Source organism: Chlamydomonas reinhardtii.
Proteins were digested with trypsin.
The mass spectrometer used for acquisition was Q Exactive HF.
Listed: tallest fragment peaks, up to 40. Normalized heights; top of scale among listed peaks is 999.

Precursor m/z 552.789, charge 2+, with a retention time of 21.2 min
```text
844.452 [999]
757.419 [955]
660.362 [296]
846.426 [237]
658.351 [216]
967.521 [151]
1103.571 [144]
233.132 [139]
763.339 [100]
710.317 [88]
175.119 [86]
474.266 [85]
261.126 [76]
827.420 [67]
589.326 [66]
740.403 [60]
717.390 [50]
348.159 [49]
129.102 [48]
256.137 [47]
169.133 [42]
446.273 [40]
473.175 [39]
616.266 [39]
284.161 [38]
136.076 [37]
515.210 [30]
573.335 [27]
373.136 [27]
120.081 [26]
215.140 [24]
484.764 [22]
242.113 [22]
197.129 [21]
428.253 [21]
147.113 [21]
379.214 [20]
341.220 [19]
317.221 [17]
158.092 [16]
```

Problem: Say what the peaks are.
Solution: 175.12 (y1 +R), 474.27 (y4 +LAD), 573.34 (y5 +V), 660.36 (y6 +S), 757.42 (y7 +P), 379.21 (y7²⁺), 844.45 (y8 +S), 261.13 (b2 +M(ox)I), 348.16 (b3 +S), 158.09 (y1-NH3), 827.42 (y8-NH3), 197.13 (b2-CH4SO), 284.16 (b3-CH4SO), 233.13 (a2)

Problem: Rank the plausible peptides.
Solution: {"M(ox)ISPSVLADR": "99%"}

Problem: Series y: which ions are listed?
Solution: y1, y4, y5, y6, y7 and y8.

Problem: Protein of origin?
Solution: 40S ribosomal protein S25 (CHLRE_08g382500v5, A8IZ36), residues 59 to 68.